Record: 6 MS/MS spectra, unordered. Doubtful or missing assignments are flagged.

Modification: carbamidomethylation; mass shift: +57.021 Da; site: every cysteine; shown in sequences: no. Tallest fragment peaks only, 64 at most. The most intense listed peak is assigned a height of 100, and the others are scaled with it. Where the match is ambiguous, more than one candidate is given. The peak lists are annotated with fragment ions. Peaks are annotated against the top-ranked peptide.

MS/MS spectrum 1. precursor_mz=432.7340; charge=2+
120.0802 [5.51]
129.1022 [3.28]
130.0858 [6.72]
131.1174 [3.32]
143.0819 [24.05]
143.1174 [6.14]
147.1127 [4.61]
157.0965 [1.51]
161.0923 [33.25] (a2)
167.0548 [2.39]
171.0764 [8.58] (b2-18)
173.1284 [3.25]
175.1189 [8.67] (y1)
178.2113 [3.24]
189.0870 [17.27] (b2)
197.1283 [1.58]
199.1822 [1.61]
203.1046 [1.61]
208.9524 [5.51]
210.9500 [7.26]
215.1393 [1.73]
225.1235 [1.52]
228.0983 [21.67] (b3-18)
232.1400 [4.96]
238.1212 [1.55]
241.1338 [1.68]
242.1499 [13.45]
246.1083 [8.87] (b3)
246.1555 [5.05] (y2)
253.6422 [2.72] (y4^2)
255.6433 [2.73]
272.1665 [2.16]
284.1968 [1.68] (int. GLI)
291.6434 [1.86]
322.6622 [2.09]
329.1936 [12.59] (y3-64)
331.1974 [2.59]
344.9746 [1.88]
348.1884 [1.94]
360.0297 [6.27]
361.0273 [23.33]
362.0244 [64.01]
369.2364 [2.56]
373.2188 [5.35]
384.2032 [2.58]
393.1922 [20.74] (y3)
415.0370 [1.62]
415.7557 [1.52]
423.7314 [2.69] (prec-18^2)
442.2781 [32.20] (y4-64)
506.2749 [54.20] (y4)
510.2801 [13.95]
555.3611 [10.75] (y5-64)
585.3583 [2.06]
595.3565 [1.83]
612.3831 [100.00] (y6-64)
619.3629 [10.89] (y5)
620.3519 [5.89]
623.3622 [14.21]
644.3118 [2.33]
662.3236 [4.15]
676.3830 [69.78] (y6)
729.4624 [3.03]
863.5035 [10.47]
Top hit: STGLIM[Oxidation]AR (95%)

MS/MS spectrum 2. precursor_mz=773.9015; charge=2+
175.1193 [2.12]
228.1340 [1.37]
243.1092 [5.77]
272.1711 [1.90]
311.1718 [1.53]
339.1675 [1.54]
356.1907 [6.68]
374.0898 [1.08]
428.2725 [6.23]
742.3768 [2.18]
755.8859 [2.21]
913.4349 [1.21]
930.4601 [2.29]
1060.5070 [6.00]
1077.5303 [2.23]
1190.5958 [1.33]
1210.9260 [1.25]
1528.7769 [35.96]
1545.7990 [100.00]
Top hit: none found

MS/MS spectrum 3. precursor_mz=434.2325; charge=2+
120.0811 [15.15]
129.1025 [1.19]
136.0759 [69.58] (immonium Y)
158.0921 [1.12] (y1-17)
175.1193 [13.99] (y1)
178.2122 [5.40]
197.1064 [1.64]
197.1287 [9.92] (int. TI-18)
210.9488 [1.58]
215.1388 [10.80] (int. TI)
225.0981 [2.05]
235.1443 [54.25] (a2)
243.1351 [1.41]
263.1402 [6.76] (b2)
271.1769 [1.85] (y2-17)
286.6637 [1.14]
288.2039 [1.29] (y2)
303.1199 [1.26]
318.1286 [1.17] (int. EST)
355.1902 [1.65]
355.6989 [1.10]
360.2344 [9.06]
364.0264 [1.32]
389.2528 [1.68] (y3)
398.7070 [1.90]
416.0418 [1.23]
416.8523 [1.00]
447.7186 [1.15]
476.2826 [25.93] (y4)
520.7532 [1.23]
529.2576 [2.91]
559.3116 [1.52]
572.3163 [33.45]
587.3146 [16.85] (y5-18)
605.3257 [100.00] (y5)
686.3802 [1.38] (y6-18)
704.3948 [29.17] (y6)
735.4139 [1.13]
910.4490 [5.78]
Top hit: YVESTIR (99%)

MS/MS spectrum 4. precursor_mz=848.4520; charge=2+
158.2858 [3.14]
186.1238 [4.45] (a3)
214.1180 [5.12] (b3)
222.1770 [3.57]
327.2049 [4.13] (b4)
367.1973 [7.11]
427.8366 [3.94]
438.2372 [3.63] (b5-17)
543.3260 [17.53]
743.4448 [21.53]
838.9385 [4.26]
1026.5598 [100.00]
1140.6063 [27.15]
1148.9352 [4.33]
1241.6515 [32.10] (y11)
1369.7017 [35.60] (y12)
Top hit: AAALQMLNGLPNVNNR (60%)

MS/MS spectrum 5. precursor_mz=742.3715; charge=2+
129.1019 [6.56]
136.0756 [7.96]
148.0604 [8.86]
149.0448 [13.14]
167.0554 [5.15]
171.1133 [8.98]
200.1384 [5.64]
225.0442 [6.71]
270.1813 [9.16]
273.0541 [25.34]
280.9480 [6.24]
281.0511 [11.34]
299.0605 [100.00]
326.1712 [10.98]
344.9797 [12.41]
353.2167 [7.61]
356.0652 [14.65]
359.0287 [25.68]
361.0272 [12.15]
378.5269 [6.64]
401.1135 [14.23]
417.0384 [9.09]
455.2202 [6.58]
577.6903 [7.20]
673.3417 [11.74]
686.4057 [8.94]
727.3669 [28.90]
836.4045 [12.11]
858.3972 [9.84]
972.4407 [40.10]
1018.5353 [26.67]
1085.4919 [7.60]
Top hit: none found

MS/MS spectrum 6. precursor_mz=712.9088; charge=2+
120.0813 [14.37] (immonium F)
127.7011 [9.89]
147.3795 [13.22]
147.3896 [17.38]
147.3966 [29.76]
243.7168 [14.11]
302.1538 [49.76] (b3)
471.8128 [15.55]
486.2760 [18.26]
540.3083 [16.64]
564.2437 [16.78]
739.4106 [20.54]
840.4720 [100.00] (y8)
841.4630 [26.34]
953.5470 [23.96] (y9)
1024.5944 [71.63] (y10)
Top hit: GMLVALPVAFAAHK (90%)

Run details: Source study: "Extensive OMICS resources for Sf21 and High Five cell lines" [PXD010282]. The study's record names Spodoptera frugiperda and Trichoplusia ni. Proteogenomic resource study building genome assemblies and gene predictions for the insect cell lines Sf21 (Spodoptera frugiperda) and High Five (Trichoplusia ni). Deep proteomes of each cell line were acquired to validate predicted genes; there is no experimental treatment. The peptides result from digestion with trypsin. Processing: isotope clusters collapsed and converted to charge 1; other peaks left as measured.